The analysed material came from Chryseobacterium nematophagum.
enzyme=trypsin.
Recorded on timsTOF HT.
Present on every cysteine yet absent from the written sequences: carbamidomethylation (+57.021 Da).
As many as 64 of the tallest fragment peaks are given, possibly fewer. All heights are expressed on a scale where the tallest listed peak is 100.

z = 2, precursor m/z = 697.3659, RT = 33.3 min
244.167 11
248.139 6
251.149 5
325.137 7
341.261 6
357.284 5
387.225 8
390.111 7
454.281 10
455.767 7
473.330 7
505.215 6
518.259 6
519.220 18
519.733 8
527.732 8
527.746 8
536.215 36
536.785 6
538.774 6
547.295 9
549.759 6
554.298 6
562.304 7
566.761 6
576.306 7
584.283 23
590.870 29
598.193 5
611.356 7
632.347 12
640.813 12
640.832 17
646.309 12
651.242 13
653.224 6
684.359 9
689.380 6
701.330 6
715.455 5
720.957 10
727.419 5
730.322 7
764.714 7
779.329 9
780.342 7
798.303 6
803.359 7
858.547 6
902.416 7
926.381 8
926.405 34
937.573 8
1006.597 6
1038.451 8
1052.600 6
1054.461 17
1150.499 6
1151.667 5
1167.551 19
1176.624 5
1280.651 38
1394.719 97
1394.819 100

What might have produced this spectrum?
LLLQFKDCNDK
Posterior probability: 0.99
Also possible: none

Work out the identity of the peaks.
536.215 -> y4+, 651.242 -> y5+, 779.329 -> y6+, 926.405 -> y7+, 1054.461 -> y8+, 527.732 -> y8++, 1167.551 -> y9+, 584.283 -> y9++, 1280.651 -> y10+, 640.813 -> y10++, 519.220 -> y8-NH3++, 1150.499 -> y9-NH3+, 390.111 -> internal-DCN

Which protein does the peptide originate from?
Uncharacterized protein (D1632_04940, A0A3M7LCN5), residues 92 to 102 (other genes whose proteins hold it: 1).

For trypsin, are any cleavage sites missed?
The count is 1, after K6.

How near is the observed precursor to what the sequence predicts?
theoretical_mz=697.3608; error=+7.2 ppm.